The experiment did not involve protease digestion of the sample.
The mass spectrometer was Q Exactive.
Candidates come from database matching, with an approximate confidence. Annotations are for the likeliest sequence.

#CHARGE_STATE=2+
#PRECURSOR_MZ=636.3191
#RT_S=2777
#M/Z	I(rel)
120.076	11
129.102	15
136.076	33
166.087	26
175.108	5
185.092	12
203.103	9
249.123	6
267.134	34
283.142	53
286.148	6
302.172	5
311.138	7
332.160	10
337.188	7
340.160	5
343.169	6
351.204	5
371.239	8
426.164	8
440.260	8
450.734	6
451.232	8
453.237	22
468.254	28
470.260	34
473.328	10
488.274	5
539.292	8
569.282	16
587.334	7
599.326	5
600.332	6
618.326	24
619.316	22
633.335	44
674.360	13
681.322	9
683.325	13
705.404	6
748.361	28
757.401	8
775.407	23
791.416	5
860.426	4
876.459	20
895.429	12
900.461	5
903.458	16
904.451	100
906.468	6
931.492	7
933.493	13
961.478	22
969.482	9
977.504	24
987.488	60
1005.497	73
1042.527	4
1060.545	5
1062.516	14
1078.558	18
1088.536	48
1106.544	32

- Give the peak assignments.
  166.087 y1 +F; 267.134 y2 +T; 185.092 b2 +SP; 440.260 b4 +VR; 587.334 b5 +F; 674.360 b6 +S; 775.407 b7 +T; 904.451 b8 +E; 1005.497 b9 +T; 1106.544 b10 +T; 249.123 y2-H2O; 757.401 b7-H2O; 987.488 b9-H2O; 1088.536 b10-H2O; 876.459 a8; 977.504 a9; 1078.558 a10; 175.108 int. TT-CO; 203.103 int. TT

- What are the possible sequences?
  SPVRFSTETTF
Posterior probability: 0.99

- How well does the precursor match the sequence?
  The calculated m/z is 636.3170, so the error is +3.4 ppm.

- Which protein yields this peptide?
  Coatomer subunit delta (ARCN1, P48444), residues 493 to 503.